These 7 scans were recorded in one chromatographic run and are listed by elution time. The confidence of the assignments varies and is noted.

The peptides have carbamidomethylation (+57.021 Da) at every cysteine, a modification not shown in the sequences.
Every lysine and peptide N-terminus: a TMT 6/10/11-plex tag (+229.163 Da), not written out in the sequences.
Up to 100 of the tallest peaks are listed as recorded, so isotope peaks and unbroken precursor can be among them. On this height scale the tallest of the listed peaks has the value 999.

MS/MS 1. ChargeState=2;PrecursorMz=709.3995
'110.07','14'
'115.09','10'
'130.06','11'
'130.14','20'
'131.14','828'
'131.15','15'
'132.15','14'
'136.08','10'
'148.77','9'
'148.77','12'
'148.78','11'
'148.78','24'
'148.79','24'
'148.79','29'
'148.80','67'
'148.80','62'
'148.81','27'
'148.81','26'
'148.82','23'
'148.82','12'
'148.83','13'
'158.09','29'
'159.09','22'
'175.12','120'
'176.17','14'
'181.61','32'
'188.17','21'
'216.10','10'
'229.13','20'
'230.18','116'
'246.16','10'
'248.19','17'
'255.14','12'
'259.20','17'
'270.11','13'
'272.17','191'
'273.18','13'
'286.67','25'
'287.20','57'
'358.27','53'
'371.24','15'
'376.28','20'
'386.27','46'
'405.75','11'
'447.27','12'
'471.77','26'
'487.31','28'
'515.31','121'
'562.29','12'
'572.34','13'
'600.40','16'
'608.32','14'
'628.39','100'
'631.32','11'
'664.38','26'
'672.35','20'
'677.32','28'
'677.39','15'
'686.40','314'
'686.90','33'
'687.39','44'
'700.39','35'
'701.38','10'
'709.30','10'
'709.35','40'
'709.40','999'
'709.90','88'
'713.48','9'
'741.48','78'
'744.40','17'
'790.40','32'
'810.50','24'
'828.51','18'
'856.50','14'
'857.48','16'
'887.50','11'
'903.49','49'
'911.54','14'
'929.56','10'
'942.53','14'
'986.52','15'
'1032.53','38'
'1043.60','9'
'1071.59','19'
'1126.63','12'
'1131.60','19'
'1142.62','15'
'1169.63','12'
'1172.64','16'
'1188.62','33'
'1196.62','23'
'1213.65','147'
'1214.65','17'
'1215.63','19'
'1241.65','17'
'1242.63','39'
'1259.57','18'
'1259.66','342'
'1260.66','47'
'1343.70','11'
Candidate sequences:
1. GVELLSTGGT[Formyl]AR (0.55)
2. GVELLS[Formyl]TGGTAR (0.25)
3. something unlisted (0.20)
The site of the modification is ambiguous.
Annotation under the best match: [(175.12, "y1"), (246.16, "y2"), (677.32, "y7"), (790.40, "y8"), (903.49, "y9"), (1032.53, "y10"), (1131.60, "y11"), (386.27, "b2"), (515.31, "b3"), (628.39, "b4"), (741.48, "b5"), (828.51, "b6"), (929.56, "b7"), (1043.60, "b9"), (1172.64, "b10"), (158.09, "y1-NH3"), (229.13, "y2-NH3"), (810.50, "b6-H2O"), (911.54, "b7-H2O"), (358.27, "a2"), (487.31, "a3"), (713.48, "a5"), (700.39, "p-H2O++"), (709.40, "p++"), (216.10, "TGG internal"), (130.14, "reporter"), (131.14, "reporter"), (131.15, "reporter"), (132.15, "reporter 13C"), (709.90, "p++ 13C")]

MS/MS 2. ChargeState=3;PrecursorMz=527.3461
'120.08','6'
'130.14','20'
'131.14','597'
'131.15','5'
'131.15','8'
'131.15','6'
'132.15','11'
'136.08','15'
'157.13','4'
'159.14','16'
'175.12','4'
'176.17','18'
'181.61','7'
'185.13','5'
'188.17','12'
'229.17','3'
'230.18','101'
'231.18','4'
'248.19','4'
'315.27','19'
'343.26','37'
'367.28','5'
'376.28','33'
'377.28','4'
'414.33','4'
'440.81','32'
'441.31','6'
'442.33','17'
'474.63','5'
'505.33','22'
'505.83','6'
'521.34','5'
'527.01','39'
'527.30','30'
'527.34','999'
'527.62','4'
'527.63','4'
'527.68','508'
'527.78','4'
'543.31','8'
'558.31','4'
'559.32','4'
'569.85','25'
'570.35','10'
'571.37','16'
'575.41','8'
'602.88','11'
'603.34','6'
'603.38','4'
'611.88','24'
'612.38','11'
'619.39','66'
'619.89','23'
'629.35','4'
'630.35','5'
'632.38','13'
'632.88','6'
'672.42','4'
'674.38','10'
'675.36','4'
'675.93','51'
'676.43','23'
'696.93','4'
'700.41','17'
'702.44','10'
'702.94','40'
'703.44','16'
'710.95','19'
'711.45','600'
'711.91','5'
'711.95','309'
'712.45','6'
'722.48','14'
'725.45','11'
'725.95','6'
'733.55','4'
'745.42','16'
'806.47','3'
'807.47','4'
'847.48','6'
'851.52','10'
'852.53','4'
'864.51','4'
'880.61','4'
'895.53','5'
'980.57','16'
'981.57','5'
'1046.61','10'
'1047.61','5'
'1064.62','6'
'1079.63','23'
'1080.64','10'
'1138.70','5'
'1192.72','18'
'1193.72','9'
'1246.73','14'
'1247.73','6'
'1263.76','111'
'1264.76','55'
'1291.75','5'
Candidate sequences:
1. LVEEFKK (0.99)
Annotation: [(376.28, "y1"), (733.55, "y2"), (367.28, "y2++"), (880.61, "y3"), (440.81, "y3++"), (505.33, "y4++"), (1138.70, "y5"), (569.85, "y5++"), (619.39, "y6++"), (343.26, "b1"), (442.33, "b2"), (571.37, "b3"), (700.41, "b4"), (847.48, "b5"), (602.88, "b6++"), (315.27, "a1"), (414.33, "a2"), (672.42, "a4"), (521.34, "p-H2O+++"), (527.34, "p+++"), (120.08, "immonium F"), (130.14, "reporter"), (131.14, "reporter"), (131.15, "reporter"), (131.15, "reporter"), (131.15, "reporter"), (377.28, "y1 13C"), (441.31, "y3++ 13C"), (505.83, "y4++ 13C"), (527.68, "p+++ 13C"), (570.35, "y5++ 13C"), (603.38, "b6++ 13C"), (619.89, "y6++ 13C")]

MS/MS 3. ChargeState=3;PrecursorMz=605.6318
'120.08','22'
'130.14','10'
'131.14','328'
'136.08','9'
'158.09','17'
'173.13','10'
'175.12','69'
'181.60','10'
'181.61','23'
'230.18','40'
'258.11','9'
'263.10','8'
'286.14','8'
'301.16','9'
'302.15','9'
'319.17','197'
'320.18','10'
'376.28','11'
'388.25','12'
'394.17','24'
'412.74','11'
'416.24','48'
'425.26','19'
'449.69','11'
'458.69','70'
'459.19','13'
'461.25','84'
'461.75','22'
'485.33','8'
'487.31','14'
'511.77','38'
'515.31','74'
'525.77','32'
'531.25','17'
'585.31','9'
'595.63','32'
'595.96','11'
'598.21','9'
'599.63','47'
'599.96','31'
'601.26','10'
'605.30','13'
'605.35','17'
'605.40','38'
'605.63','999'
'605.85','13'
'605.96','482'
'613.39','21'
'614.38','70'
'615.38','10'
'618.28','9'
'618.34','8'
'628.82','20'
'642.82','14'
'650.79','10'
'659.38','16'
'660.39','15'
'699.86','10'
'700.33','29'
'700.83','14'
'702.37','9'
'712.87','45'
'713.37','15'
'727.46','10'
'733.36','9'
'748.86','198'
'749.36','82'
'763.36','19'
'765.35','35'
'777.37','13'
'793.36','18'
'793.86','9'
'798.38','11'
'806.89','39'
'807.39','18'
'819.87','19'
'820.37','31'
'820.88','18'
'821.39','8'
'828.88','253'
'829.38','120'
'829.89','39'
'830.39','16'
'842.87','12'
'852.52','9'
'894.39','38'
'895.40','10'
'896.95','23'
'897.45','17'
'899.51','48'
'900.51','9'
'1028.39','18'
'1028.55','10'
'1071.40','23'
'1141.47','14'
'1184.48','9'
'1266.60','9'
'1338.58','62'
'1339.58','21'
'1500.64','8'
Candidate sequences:
1. GEVVLGDEFSPDGSR and a sodium ion in place of a proton (+21.982 Da), position not fixed by the fragments (0.90)
Annotation: [(175.12, "y1"), (319.17, "y3"), (531.25, "y5"), (618.28, "y6"), (765.35, "y7"), (458.69, "y8++"), (601.26, "y11++"), (650.79, "y12++"), (700.33, "y13++"), (614.38, "b4"), (727.46, "b5"), (899.51, "b7"), (158.09, "y1-NH3"), (301.16, "y3-H2O"), (302.15, "y3-NH3"), (449.69, "y8-H2O++"), (1071.40, "y10-NH3"), (1184.48, "y11-NH3"), (599.63, "p-H2O+++"), (605.63, "p+++"), (286.14, "LGD internal"), (120.08, "immonium F"), (130.14, "reporter"), (131.14, "reporter"), (320.18, "y3 13C"), (459.19, "y8++ 13C"), (599.96, "p-H2O+++ 13C"), (605.96, "p+++ 13C"), (615.38, "b4 13C"), (700.83, "y13++ 13C"), (900.51, "b7 13C")]

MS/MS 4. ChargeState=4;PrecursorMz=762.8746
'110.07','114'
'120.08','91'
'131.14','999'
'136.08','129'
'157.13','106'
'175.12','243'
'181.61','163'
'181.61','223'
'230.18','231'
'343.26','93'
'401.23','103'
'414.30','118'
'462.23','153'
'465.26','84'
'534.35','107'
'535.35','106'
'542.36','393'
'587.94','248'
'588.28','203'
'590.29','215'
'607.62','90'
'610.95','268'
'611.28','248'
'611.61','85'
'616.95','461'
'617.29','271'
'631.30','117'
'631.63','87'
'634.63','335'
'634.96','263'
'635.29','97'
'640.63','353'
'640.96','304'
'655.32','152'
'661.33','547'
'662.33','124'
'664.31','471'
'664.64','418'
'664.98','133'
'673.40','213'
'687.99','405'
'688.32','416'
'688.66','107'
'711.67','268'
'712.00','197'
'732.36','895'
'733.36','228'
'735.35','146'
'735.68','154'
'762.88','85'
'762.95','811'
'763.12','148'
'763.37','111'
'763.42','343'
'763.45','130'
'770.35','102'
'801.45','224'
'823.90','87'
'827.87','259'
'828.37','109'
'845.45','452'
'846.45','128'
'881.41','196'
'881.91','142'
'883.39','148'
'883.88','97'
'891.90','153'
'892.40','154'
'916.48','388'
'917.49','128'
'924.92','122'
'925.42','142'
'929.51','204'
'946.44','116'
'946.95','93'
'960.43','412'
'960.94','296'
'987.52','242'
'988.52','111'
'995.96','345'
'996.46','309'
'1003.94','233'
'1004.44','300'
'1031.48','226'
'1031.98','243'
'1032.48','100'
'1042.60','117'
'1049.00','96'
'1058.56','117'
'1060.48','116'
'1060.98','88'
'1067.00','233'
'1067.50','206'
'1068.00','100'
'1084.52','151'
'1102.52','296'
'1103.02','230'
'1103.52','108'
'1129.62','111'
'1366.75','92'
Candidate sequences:
1. LAQMQQLSHQDDDSAAAAALAAQTGER with a sodium ion in place of a proton (+21.982 Da); the site is not settled (0.90)
Annotation: [(175.12, "y1"), (462.23, "y4"), (590.29, "y5"), (661.33, "y6"), (732.36, "y7"), (845.45, "y8"), (916.48, "y9"), (987.52, "y10"), (1058.56, "y11"), (770.35, "y16++"), (827.87, "y17++"), (891.90, "y18++"), (1003.94, "y20++"), (1060.48, "y21++"), (414.30, "b2"), (542.36, "b3"), (673.40, "b4"), (801.45, "b5"), (929.51, "b6"), (1042.60, "b7"), (1129.62, "b8"), (823.90, "b12++"), (881.41, "b13++"), (924.92, "b14++"), (960.43, "b15++"), (995.96, "b16++"), (1031.48, "b17++"), (1067.00, "b18++"), (1102.52, "b19++"), (883.39, "y18-NH3++"), (762.88, "p++++"), (110.07, "immonium H"), (131.14, "reporter"), (662.33, "y6 13C"), (733.36, "y7 13C"), (763.12, "p++++ 13C"), (763.37, "p++++ 13C2"), (828.37, "y17++ 13C"), (846.45, "y8 13C"), (881.91, "b13++ 13C"), (883.88, "y18-NH3++ 13C"), (892.40, "y18++ 13C"), (917.49, "y9 13C"), (925.42, "b14++ 13C"), (960.94, "b15++ 13C"), (988.52, "y10 13C"), (996.46, "b16++ 13C"), (1004.44, "y20++ 13C"), (1031.98, "b17++ 13C"), (1032.48, "b17++ 13C2"), (1060.98, "y21++ 13C"), (1067.50, "b18++ 13C"), (1068.00, "b18++ 13C2"), (1103.02, "b19++ 13C"), (1103.52, "b19++ 13C2")]

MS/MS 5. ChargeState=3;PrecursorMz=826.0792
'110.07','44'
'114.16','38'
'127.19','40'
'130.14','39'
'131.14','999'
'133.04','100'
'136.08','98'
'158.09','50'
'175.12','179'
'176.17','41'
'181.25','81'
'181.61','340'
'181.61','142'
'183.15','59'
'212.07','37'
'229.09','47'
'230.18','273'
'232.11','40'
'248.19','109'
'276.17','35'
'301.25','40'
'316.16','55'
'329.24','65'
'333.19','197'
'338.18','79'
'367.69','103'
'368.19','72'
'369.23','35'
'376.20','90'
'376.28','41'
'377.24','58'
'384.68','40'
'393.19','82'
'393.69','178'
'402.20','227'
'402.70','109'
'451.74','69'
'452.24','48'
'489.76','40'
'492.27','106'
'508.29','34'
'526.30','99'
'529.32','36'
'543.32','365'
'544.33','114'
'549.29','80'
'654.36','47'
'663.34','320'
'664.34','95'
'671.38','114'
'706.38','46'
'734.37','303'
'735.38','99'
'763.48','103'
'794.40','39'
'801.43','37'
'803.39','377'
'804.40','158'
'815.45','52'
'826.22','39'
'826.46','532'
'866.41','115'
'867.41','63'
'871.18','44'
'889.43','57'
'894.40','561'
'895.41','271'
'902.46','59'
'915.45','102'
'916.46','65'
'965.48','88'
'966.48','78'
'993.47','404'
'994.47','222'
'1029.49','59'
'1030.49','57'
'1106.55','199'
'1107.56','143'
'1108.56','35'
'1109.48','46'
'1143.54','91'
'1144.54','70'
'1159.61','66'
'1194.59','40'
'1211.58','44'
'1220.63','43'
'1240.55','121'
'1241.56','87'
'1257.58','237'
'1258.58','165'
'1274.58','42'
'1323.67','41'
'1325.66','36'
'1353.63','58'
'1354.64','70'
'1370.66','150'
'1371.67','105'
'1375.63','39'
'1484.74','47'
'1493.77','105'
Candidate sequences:
1. FDGNACVLLNNNS[Formyl]EQPIGTR (0.90)
Annotation: [(175.12, "y1"), (276.17, "y2"), (333.19, "y3"), (543.32, "y5"), (671.38, "y6"), (915.45, "y8"), (1029.49, "y9"), (1143.54, "y10"), (1257.58, "y11"), (1370.66, "y12"), (377.24, "b1"), (492.27, "b2"), (549.29, "b3"), (663.34, "b4"), (734.37, "b5"), (894.40, "b6"), (993.47, "b7"), (1106.55, "b8"), (158.09, "y1-NH3"), (316.16, "y3-NH3"), (526.30, "y5-NH3"), (654.36, "y6-NH3"), (1240.55, "y11-NH3"), (1353.63, "y12-NH3"), (866.41, "a6"), (965.48, "a7"), (229.09, "NN internal"), (133.04, "immonium C(cam)"), (130.14, "reporter"), (131.14, "reporter"), (544.33, "y5 13C"), (664.34, "b4 13C"), (735.38, "b5 13C"), (867.41, "a6 13C"), (895.41, "b6 13C"), (916.46, "y8 13C"), (966.48, "a7 13C"), (994.47, "b7 13C"), (1030.49, "y9 13C"), (1107.56, "b8 13C"), (1108.56, "b8 13C2"), (1144.54, "y10 13C"), (1241.56, "y11-NH3 13C"), (1258.58, "y11 13C"), (1354.64, "y12-NH3 13C"), (1371.67, "y12 13C")]

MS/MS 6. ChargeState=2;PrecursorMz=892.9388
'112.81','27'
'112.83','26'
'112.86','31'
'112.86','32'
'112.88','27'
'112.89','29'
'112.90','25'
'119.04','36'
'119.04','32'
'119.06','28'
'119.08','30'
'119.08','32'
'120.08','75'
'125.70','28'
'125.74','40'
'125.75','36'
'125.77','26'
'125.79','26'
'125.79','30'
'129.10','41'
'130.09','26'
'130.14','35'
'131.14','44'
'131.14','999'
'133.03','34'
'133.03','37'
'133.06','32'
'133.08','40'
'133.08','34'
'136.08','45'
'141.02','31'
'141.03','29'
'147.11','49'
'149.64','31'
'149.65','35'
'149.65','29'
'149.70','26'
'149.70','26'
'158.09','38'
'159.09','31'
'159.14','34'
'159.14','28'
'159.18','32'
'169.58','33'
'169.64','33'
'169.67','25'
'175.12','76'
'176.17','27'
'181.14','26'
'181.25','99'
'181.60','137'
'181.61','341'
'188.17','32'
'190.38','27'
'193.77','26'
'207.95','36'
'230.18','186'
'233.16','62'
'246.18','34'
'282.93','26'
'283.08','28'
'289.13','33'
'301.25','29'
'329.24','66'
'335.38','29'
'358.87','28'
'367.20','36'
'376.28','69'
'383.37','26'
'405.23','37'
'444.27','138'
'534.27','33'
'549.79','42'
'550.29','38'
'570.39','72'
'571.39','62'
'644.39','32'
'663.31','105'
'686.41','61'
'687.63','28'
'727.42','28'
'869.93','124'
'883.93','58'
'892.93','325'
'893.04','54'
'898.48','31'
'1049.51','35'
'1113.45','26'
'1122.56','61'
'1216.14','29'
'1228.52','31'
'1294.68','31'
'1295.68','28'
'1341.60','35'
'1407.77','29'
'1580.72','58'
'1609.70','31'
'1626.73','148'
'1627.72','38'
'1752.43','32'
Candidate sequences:
1. VDLSTFS[Formyl]DEEVMR (0.75)
2. VDLST[Formyl]FSDEEVMR (0.10)
3. something unlisted (0.15)
The site of the modification is ambiguous.
Annotation under the best match: [(175.12, "y1"), (405.23, "y3"), (534.27, "y4"), (663.31, "y5"), (1228.52, "y10"), (1341.60, "y11"), (329.24, "b1"), (444.27, "b2"), (644.39, "b4"), (1122.56, "b8"), (158.09, "y1-NH3"), (289.13, "y2-NH3"), (727.42, "b5-H2O"), (301.25, "a1"), (883.93, "p-H2O++"), (892.93, "p++"), (120.08, "immonium F"), (130.14, "reporter"), (131.14, "reporter"), (131.14, "reporter")]

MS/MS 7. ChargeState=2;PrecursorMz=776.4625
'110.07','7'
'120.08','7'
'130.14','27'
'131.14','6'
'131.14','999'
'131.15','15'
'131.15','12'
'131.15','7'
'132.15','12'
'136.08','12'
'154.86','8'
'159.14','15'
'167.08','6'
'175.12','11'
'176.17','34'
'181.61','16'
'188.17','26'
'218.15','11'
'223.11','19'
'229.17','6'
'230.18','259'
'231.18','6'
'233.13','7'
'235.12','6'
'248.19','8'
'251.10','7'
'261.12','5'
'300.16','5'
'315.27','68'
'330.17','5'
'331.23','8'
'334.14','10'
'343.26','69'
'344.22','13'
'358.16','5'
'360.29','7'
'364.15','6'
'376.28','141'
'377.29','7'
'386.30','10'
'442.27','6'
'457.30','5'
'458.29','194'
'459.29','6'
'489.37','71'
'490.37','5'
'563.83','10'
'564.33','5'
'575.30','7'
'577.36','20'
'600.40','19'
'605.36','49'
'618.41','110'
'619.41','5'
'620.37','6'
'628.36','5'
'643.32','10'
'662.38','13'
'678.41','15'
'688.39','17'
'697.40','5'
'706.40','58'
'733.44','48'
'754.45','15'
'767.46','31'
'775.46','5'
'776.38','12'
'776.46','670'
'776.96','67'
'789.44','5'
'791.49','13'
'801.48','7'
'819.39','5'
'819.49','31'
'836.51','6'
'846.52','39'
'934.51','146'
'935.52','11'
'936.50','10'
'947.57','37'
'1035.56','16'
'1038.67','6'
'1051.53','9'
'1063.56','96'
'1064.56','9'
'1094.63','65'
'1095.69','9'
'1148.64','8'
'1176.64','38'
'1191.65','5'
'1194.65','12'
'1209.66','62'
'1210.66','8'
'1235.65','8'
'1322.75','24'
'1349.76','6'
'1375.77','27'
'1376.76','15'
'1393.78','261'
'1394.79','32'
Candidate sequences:
1. IDFTLDEIK (0.99)
Annotation: [(376.28, "y1"), (489.37, "y2"), (618.41, "y3"), (733.44, "y4"), (846.52, "y5"), (947.57, "y6"), (1094.63, "y7"), (1209.66, "y8"), (343.26, "b1"), (458.29, "b2"), (605.36, "b3"), (706.40, "b4"), (819.49, "b5"), (934.51, "b6"), (1063.56, "b7"), (1176.64, "b8"), (600.40, "y3-H2O"), (1191.65, "y8-H2O"), (688.39, "b4-H2O"), (801.48, "b5-H2O"), (315.27, "a1"), (577.36, "a3"), (678.41, "a4"), (791.49, "a5"), (1035.56, "a7"), (1148.64, "a8"), (767.46, "p-H2O++"), (776.46, "p++"), (330.17, "TLD internal"), (358.16, "LDE internal"), (364.15, "DFT internal"), (120.08, "immonium F"), (130.14, "reporter"), (131.14, "reporter"), (131.14, "reporter"), (131.15, "reporter"), (131.15, "reporter"), (131.15, "reporter"), (377.29, "y1 13C"), (459.29, "b2 13C"), (490.37, "y2 13C"), (619.41, "y3 13C"), (776.96, "p++ 13C"), (935.52, "b6 13C"), (1064.56, "b7 13C"), (1210.66, "y8 13C")]

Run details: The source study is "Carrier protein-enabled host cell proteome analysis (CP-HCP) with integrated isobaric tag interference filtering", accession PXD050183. Sample species: Escherichia coli. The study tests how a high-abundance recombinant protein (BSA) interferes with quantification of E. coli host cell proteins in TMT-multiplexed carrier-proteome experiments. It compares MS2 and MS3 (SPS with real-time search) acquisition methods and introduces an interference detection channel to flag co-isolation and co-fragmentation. Digestion enzyme: trypsin. Acquired on Orbitrap Fusion with HCD.